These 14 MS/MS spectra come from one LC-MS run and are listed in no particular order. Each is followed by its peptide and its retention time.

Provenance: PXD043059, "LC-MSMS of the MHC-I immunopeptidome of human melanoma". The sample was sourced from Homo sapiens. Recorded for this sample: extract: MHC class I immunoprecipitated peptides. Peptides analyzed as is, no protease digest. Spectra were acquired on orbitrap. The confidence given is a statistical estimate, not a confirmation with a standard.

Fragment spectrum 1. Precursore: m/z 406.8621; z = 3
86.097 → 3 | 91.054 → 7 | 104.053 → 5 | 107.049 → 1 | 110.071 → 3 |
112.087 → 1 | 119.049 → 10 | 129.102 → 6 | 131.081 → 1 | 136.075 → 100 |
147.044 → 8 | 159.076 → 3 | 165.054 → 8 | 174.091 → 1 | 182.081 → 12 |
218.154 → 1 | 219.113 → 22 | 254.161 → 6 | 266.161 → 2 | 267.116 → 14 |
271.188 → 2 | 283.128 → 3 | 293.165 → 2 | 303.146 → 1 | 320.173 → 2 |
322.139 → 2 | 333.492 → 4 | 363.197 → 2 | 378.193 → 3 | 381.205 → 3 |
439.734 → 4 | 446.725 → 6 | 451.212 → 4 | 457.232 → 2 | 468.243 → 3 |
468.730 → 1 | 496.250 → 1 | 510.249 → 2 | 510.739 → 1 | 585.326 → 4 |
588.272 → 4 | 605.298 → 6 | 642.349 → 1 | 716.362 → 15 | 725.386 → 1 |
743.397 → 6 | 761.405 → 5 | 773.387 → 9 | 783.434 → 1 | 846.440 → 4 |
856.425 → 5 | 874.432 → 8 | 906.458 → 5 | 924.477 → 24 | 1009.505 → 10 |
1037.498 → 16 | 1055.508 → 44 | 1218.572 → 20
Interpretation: YMYRHKGTY (95%)
Peak annotations: Imm-Y (136.075); y8 (1055.508); p (1218.572); b8 (1037.498); a2 (267.116); y1 (182.081); a8 (1009.505); y5 (605.298); y6-18 (743.397); y7-18 (906.458); Imm-M (104.053); y6 (761.405); internal-MYR (451.212); internal-YRHK (585.326); y5-17 (588.272); y4 (468.243); y2 (283.128); Imm-H (110.071); y6^2 (381.205); internal-GT (159.076); b8-18^2 (510.249); y3-18 (322.139); internal-HK (266.161); internal-YR (320.173); internal-YRH (457.232); Imm-R-17 (112.087); b8-17^2 (510.739); b7^2 (468.730); internal-GT-28 (131.081)
RT (min): 26.1

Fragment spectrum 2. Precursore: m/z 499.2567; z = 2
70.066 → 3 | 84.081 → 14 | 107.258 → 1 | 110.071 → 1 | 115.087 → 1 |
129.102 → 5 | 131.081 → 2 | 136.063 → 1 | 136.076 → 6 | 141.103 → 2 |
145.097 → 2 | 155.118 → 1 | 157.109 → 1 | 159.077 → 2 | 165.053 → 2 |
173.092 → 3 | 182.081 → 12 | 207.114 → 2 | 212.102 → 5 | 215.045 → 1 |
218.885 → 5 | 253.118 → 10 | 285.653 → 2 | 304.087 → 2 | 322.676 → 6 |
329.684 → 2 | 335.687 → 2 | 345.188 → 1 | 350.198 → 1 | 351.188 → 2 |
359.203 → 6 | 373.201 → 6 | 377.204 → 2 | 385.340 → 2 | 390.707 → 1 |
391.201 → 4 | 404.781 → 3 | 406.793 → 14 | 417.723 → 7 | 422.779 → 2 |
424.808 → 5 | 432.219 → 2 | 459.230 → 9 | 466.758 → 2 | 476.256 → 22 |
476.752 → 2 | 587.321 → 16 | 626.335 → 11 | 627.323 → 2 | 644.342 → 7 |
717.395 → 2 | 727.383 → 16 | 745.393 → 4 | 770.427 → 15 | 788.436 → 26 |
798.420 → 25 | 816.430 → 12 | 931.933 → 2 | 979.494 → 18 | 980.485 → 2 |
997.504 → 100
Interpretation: RSTNKGTAY (99%)
Peak annotations: p (997.504); a8 (788.436); b8-18 (798.420); b7-18 (727.383); b5 (587.321); Imm-K-17 (84.081); y1 (182.081); b8 (816.430); b6-18 (626.335); y2 (253.118); b4 (459.230); b6 (644.342); b7^2 (373.201); Imm-Y (136.076); b6^2 (322.676); b7 (745.393); a7 (717.395); b6-17 (627.323); b5-17^2 (285.653); b3 (345.188)
RT (min): 12.5

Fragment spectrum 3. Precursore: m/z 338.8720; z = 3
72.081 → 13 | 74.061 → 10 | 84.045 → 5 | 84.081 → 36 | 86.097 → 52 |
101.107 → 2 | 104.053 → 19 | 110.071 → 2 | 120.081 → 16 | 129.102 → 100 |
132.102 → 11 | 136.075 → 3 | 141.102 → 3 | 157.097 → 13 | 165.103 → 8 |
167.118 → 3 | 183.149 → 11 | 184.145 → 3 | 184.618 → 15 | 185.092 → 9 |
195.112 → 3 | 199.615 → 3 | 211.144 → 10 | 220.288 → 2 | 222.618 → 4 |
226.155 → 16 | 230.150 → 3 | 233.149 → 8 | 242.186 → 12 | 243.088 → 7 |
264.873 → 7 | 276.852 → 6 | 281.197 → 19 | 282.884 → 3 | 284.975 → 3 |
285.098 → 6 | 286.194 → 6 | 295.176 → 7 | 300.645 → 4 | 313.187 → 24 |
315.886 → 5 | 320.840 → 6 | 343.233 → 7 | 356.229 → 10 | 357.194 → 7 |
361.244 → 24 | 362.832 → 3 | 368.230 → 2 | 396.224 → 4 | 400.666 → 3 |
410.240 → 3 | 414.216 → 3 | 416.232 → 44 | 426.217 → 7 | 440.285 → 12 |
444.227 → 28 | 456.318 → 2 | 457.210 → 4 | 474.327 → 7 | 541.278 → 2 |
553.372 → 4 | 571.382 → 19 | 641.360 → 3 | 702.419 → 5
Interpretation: SPKMPLKTL (99%)
Peak annotations: Imm-L/I (86.097); a4 (416.232); Imm-K-17 (84.081); b4 (444.227); b3 (313.187); y3 (361.244); y5 (571.382); Imm-M (104.053); b3^2 (157.097); internal-PLKT (440.285); y1 (132.102); Imm-T (74.061); b2 (185.092); y2 (233.149); y3-18 (343.233); b4-18 (426.217); b3-18 (295.176); internal-PKM (357.194); y4 (474.327); y5^2 (286.194); y6 (702.419); y5-18 (553.372); b4^2 (222.618); y4-18 (456.318); Imm-K (101.107); b5 (541.278)
RT (min): 54.4

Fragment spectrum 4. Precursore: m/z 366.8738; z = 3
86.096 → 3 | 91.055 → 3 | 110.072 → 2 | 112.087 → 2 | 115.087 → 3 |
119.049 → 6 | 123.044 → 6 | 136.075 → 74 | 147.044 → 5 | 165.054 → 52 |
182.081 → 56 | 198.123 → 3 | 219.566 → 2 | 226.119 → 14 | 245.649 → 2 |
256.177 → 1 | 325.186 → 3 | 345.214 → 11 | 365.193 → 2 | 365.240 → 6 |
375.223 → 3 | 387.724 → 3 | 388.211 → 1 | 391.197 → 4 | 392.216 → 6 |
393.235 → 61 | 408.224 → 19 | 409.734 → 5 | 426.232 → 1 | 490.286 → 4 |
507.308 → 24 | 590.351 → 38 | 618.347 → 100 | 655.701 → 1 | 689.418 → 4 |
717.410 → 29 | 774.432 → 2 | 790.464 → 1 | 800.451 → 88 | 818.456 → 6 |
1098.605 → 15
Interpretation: RVHPQVTVY (99%)
Peak annotations: b5 (618.347); b7-18 (800.451); Imm-Y (136.075); b3 (393.235); y1 (182.081); a5 (590.351); b6 (717.410); p (1098.605); internal-PQ (226.119); b7 (818.456); a3 (365.240); b7^2 (409.734); b4 (490.286); a6 (689.418); b3-18 (375.223); internal-PQV (325.186); internal-PQ-28 (198.123); Imm-R-17 (112.087); b4^2 (245.649); Imm-H (110.072); a7 (790.464); internal-PQVT (426.232); b2 (256.177)
RT (min): 43.6

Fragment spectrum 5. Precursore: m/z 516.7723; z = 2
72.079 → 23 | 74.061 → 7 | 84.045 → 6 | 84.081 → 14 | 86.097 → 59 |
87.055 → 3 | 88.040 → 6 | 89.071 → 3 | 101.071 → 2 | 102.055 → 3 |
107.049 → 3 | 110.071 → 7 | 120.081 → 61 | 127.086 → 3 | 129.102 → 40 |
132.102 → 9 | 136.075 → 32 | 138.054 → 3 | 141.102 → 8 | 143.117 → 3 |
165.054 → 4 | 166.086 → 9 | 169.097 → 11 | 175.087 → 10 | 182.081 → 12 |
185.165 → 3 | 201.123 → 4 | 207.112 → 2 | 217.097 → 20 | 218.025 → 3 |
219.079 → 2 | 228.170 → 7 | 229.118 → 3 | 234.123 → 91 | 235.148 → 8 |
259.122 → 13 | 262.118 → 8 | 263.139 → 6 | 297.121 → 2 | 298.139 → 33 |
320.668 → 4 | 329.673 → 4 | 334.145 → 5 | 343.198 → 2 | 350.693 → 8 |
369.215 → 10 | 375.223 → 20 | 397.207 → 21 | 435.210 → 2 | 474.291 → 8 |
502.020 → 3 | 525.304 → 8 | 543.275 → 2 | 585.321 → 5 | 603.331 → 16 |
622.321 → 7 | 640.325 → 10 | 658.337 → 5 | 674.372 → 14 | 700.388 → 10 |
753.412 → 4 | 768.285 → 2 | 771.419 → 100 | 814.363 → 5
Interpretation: NFPAEVKDL (99%)
Peak annotations: y7 (771.419); a2 (234.123); Imm-F (120.081); Imm-L/I (86.097); internal-PAE (298.139); Imm-V (72.079); internal-PAEV (397.207); y3 (375.223); y5 (603.331); Imm-K-17 (84.081); y6 (674.372); internal-PA (169.097); internal-PAEVKD (640.325); y1 (132.102); internal-PA-28 (141.102); y4 (474.291); b2 (262.118); internal-PAEVK (525.304); internal-VK (228.170); Imm-E-18 (84.045); Imm-D (88.040); y5-18 (585.321); y7-18 (753.412); Imm-E (102.055); a1 (87.055); y2-18 (229.118); internal-VKD (343.198)
RT (min): 70.5

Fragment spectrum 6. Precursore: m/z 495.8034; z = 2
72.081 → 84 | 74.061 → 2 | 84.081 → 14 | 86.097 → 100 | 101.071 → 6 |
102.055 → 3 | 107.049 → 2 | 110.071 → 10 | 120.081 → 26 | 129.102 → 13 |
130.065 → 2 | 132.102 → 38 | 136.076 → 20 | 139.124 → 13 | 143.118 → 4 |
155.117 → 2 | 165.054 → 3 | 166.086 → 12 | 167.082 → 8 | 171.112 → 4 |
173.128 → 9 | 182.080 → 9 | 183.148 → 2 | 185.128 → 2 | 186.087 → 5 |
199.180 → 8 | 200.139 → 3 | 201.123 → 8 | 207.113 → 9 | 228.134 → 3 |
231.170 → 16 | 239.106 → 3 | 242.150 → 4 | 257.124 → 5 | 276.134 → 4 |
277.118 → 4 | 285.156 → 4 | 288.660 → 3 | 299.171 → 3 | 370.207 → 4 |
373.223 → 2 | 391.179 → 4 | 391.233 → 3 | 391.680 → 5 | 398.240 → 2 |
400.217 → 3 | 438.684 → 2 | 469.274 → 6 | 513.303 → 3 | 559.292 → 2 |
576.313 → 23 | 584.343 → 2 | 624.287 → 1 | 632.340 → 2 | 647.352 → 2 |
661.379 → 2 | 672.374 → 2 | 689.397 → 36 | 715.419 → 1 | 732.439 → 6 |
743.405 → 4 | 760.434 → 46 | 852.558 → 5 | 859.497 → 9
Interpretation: KYVGQLAVL (99%)
Peak annotations: Imm-L/I (86.097); Imm-V (72.081); b7 (760.434); y1 (132.102); b6 (689.397); b5 (576.313); Imm-Y (136.076); y2 (231.170); Imm-K-17 (84.081); b8 (859.497); a7 (732.439); Imm-Q (101.071); internal-GQ (186.087); internal-AV-28 (143.118); internal-GQLA (370.207); internal-QL (242.150); internal-VGQ (285.156); b7-17 (743.405); internal-AV (171.112); internal-GQL (299.171); b5^2 (288.660); b3 (391.233); b6-17 (672.374); b5-17 (559.292); internal-VGQL (398.240); b3-18 (373.223); internal-LA (185.128)
RT (min): 75.1

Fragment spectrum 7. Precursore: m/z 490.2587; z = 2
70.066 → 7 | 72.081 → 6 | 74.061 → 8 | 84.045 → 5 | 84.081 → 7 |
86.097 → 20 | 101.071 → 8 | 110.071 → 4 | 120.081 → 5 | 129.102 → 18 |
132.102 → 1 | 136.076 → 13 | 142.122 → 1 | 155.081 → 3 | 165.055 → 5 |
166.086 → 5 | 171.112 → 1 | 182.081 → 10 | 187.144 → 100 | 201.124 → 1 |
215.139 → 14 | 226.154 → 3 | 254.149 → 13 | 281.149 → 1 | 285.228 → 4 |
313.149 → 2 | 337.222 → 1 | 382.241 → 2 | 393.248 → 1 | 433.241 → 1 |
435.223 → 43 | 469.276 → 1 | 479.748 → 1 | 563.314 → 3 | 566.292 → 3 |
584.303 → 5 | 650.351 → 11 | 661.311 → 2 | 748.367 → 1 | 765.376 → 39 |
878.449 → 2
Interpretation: TLDSKPGVY (99%)
Peak annotations: a2 (187.144); y4 (435.223); y7 (765.376); Imm-L/I (86.097); b2 (215.139); internal-PGV (254.149); Imm-Y (136.076); y6 (650.351); y1 (182.081); a1 (74.061); Imm-P (70.066); Imm-K-17 (84.081); Imm-V (72.081); internal-PG (155.081); y5 (563.314); internal-KP (226.154); internal-KPGV (382.241); y2 (281.149)
RT (min): 44.9

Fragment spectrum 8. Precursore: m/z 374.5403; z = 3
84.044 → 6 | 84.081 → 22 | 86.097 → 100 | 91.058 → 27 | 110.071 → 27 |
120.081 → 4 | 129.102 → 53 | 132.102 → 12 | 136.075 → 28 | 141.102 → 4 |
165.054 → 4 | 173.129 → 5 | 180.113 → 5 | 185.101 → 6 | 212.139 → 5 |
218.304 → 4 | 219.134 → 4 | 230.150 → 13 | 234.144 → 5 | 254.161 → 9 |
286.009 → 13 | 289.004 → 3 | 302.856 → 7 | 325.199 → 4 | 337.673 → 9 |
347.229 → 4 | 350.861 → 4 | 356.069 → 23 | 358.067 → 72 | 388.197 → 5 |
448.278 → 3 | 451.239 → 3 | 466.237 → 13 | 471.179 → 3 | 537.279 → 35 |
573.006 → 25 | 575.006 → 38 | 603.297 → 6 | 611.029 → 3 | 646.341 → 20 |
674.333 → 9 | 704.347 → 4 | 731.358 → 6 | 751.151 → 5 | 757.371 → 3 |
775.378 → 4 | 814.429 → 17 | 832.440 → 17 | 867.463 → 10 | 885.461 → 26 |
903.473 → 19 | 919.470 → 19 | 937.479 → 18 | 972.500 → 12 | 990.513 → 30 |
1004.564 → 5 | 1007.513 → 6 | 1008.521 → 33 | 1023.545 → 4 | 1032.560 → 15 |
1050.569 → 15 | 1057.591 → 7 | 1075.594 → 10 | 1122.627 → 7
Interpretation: APRPDHTKSI (99%)
Peak annotations: Imm-L/I (86.097); b5 (537.279); b9 (990.513); Imm-H (110.071); b8-18 (885.461); Imm-K-17 (84.081); a6 (646.341); b8 (903.473); y9 (1050.569); y9-18 (1032.560); internal-PRPD (466.237); b9-18 (972.500); y1 (132.102); b6 (674.333); b6^2 (337.673); internal-PRPDH (603.297); b7^2 (388.197); b7 (775.378); y9^3 (350.861); internal-PRPDHT (704.347); y3 (347.229); a2 (141.102); y2 (219.134); b3 (325.199); y4 (448.278); b7-18 (757.371)
RT (min): 22.4

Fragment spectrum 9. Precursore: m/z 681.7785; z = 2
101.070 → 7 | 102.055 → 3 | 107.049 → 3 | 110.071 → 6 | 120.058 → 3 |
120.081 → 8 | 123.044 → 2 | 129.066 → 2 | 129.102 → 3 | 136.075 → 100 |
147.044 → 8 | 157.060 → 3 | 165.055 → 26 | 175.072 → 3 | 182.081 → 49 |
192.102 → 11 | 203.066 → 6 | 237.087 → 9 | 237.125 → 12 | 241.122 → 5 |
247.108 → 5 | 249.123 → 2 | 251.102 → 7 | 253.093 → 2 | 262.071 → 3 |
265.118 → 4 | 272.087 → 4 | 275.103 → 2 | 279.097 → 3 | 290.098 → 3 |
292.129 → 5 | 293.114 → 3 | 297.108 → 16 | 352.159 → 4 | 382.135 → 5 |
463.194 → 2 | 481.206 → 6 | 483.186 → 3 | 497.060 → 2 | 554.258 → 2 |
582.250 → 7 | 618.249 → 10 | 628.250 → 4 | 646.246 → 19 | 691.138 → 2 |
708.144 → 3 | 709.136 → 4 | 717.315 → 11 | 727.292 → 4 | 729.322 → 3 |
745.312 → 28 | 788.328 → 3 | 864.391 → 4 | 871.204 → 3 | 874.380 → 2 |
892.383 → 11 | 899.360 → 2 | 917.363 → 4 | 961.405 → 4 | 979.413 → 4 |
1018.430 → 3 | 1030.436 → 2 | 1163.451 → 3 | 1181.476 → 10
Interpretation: YTEDHVFSSDY (99%)
Peak annotations: Imm-Y (136.075); y1 (182.081); b6 (745.312); b5 (646.246); y2 (297.108); a2 (237.125); y6 (717.315); b7 (892.383); b10 (1181.476); a5 (618.249); Imm-F (120.081); internal-SD (203.066); b8-18^2 (481.206); Imm-H (110.071); b2-18 (247.108); internal-EDH (382.135); b8-18 (961.405); b2 (265.118); internal-SSD-18 (272.087); a7 (864.391); b8 (979.413); internal-DHV (352.159); y2-18 (279.097); internal-TEDH (483.186); internal-SSD (290.098); internal-SS (175.072); internal-SS-18 (157.060); Imm-E (102.055); internal-DH (253.093); b7-18 (874.380)
RT (min): 60.0

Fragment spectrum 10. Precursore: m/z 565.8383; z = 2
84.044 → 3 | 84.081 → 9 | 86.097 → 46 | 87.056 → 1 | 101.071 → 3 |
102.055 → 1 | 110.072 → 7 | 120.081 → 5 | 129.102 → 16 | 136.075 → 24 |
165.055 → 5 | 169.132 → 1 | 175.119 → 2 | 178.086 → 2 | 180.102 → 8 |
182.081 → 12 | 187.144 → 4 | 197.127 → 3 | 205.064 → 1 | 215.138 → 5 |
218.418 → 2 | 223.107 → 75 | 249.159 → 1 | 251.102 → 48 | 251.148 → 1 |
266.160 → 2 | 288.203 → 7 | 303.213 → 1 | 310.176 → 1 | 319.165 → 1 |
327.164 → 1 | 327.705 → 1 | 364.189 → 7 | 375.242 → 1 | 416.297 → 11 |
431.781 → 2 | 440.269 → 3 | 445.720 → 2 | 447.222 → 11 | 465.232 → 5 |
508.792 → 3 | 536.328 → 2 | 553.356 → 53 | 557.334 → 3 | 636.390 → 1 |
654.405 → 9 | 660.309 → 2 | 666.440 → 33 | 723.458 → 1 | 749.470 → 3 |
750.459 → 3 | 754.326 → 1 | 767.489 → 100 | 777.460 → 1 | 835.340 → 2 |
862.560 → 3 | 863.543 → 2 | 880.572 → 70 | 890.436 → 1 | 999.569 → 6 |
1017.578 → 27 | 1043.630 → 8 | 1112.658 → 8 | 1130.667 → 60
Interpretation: SYLTIHKRI (99%)
Peak annotations: y6 (767.489); a2 (223.107); y7 (880.572); p (1130.667); y4 (553.356); b2 (251.102); Imm-L/I (86.097); y5 (666.440); Imm-Y (136.075); b4-18 (447.222); y3 (416.297); Imm-K-17 (84.081); y8 (1043.630); Imm-H (110.072); b3 (364.189); y2 (288.203); b8 (999.569); b4 (465.232); internal-LT (215.138); internal-LT-28 (187.144); y6-18 (749.470); y6-17 (750.459); internal-LT-18 (197.127); y7-18 (862.560); y7-18^2 (431.781); internal-HK (266.160); y7-17 (863.543); y4-17 (536.328); y6-18^2 (375.242); internal-IH (251.148)
RT (min): 43.6

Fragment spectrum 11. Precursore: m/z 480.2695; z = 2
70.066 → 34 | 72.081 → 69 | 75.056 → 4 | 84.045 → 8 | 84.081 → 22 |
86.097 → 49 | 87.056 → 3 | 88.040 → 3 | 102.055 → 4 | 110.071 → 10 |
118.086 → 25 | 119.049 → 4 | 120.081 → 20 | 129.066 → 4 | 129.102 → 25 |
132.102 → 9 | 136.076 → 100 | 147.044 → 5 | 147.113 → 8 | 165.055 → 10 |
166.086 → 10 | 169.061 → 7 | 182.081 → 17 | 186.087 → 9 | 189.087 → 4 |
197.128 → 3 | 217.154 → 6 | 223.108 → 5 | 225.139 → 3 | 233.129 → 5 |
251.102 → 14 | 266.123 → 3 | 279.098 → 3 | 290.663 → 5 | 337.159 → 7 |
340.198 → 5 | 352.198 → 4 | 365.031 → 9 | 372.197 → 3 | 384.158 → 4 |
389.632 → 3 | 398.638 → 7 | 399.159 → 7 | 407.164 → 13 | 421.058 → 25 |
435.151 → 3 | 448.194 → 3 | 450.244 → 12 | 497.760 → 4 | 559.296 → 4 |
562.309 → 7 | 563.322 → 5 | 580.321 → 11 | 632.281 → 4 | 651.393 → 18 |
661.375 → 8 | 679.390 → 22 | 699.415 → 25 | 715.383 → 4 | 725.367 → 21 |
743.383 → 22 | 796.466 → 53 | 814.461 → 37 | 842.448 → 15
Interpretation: YPARAPSVV (99%)
Peak annotations: Imm-Y (136.076); Imm-V (72.081); y8 (796.466); a8 (814.461); Imm-P (70.066); y7 (699.415); y1 (118.086); b7 (743.383); b7-18 (725.367); b8 (842.448); internal-PARAPS (580.321); y2 (217.154); a2 (233.129); b5 (559.296); a7 (715.383); b7^2 (372.197)
RT (min): 51.8

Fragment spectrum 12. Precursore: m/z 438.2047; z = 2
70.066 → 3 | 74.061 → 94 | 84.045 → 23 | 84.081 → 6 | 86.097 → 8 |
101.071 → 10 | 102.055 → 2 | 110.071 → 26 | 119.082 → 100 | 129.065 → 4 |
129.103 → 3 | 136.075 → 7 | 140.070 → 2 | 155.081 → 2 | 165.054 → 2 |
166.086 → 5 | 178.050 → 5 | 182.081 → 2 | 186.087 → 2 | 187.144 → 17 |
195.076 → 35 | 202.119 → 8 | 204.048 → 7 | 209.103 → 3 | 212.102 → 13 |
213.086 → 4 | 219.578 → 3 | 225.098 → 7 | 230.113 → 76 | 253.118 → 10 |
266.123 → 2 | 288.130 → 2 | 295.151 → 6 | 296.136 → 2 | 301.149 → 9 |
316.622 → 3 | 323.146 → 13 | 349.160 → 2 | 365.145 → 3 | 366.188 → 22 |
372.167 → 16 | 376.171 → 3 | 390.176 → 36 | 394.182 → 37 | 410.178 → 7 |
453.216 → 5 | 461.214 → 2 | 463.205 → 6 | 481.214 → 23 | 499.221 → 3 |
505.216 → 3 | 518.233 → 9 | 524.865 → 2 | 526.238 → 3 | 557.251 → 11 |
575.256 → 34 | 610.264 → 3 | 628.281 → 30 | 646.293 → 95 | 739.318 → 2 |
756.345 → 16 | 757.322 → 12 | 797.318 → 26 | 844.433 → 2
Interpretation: TQAGGAHSF (99%)
Peak annotations: y7 (646.293); a1 (74.061); b2 (230.113); y3 (390.176); y6 (575.256); y7-18 (628.281); Imm-H (110.071); Imm-Q-17 (84.045); y8-18 (756.345); y3-18 (372.167); b2-18 (212.102); internal-GGAH (323.146); y8-17 (757.322); y6-18 (557.251); y2 (253.118); Imm-Q (101.071); b3 (301.149); y5 (518.233); a2 (202.119); internal-HS (225.098); y1 (166.086); b2-17 (213.086); internal-AG (129.065); internal-AH (209.103); internal-AGG (186.087); y4 (461.214); internal-AHS (296.136); y6^2 (288.130); internal-GAH (266.123)
RT (min): 29.2

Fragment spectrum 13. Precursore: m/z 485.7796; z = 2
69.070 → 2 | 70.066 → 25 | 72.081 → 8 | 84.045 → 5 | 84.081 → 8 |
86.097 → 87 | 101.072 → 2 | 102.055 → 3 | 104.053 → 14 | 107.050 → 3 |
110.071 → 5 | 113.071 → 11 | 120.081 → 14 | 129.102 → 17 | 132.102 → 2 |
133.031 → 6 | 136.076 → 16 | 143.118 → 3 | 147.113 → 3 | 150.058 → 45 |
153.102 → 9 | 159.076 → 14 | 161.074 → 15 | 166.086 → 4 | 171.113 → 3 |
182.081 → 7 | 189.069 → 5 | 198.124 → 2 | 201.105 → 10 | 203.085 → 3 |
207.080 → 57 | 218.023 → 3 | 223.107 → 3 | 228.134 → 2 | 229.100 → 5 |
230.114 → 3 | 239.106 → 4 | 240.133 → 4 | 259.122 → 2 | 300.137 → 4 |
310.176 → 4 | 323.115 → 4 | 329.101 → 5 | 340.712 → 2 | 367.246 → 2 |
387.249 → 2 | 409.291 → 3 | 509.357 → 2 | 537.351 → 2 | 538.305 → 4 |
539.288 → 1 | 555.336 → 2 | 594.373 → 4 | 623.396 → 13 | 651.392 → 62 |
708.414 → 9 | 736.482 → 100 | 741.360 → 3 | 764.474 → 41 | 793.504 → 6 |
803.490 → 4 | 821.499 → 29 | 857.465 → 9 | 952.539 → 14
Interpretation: LPRGLGGIGM (99%)
Peak annotations: a8 (736.482); Imm-L/I (86.097); b7 (651.392); y2 (207.080); y1 (150.058); b8 (764.474); b9 (821.499); Imm-P (70.066); Imm-M (104.053); a7 (623.396); y9 (857.465); a9 (793.504); y2-18 (189.069); b9-18 (803.490); b6 (594.373); internal-GL (171.113); internal-GL-28 (143.118); internal-GLG (228.134); b5 (537.351); a5 (509.357); b3 (367.246)
RT (min): 75.4

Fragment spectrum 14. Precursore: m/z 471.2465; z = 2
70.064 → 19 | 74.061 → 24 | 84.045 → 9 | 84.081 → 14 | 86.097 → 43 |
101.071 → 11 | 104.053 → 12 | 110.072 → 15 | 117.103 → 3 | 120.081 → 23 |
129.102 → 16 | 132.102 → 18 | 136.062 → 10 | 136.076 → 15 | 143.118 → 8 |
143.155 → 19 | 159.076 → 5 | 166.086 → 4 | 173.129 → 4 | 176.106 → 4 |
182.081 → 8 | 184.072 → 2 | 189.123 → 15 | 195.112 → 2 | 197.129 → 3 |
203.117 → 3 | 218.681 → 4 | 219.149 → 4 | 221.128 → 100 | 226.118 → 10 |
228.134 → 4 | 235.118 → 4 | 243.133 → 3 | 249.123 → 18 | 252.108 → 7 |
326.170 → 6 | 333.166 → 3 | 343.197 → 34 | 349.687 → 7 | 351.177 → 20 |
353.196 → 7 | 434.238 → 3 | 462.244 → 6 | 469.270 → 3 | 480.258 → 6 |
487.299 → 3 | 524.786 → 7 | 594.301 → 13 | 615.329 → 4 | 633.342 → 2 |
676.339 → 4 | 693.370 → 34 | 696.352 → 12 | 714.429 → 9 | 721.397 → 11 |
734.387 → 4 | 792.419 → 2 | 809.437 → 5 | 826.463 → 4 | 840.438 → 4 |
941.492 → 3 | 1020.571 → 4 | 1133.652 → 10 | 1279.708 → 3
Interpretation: TFVNHPQV (99%)
Peak annotations: a2 (221.128); y6 (693.370); y3 (343.197); a1 (74.061); Imm-F (120.081); internal-VNH (351.177); Imm-P (70.064); b2 (249.123); Imm-H (110.072); y5 (594.301); b6 (696.352); Imm-Q (101.071); internal-PQ (226.118); Imm-Q-17 (84.045); internal-NH (252.108); y4 (480.258); y3-17 (326.170); p-18^2 (462.244); y2-18 (228.134); y6-17 (676.339); y7 (840.438); internal-HP (235.118); p (941.492)
RT (min): 50.2